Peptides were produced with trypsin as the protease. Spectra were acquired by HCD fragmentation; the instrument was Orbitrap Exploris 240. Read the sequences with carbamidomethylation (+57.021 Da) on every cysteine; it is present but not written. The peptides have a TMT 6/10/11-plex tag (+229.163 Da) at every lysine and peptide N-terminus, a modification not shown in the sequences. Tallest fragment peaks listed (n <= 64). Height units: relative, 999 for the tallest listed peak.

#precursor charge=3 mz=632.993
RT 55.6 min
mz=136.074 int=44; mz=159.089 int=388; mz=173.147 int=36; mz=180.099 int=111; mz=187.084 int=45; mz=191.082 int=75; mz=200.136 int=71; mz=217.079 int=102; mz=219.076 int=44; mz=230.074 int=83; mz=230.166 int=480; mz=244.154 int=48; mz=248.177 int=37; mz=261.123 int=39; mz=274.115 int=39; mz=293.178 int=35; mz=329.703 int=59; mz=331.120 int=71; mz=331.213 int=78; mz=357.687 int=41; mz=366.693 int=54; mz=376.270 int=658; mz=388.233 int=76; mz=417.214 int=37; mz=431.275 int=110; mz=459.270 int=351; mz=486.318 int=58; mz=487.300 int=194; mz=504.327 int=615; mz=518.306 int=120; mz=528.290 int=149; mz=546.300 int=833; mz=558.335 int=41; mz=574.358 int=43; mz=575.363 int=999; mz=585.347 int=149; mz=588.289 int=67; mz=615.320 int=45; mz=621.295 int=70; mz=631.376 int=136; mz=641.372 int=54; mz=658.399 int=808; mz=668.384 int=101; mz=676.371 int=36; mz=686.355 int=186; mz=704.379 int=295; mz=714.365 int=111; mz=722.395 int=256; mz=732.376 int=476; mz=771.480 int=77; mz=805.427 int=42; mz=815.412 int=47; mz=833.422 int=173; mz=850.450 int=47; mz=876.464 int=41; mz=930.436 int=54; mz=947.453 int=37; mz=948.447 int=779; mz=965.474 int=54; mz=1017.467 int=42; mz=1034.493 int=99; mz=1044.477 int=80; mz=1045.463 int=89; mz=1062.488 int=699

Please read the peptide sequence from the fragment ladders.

Precursor m/z 632.993 at 3+ works out to 1895.957 Da neutral mass.

y series read C-terminus first; origin at water plus a proton (19.018):
y1 376.270: +357.252 = K(+229.16)
y2 504.327: +128.057 = Q
y3 575.363: +71.036 = A
y4 722.395: +147.032 = M(+15.99)
Delta mass, final y ion to intact peptide (MH+): 1174.57 = a gap, left open

The b series is read from the N-terminus and starts from a proton (1.007):
b1 331.213: +330.206 = T with the terminal +229.16
b2 388.233: +57.020 = G
b3 459.270: +71.037 = A
b4 546.300: +87.030 = S
b5 732.376: +186.076 = W
b6 833.422: +101.046 = T
b7 948.447: +115.025 = D
b8 1062.488: +114.041 = N

Between the cleavages of b 1062.488 and y 722.395, by the precursor mass: 113.09 = L/I

Matched to TGASWTDNIM[Oxidation]AQK, 1895.982 Da calc. The masses do not tell L from I, so that choice is not read from the ladders.

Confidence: firm
Identified fragments:
y3 575.36
b4 546.30
y4-CH4SO 658.40
b7 948.45
b8 1062.49
y1 376.27
y2 504.33
intact tag 230.17
b5 732.38
Imm-W 159.09
b3 459.27
a5 704.38
y4 722.40
y2-NH3 487.30
b6 833.42
b4-H2O 528.29
a4 518.31
b5-H2O 714.37
a3 431.28
int TD 217.08
a8 1034.49
b8-NH3 1045.46
int DN 230.07
b8-H2O 1044.48
b1 331.21
y5-CH4SO 771.48
b2 388.23
int M[Oxidation]A-CO 191.08
int TDN 331.12
y2-H2O 486.32
b7-H2O 930.44
y2-NH3++ 244.15
b6-H2O 815.41
int M[Oxidation]A 219.08
a6 805.43
y3-NH3 558.34
int IM[Oxidation] 261.12
int SW 274.12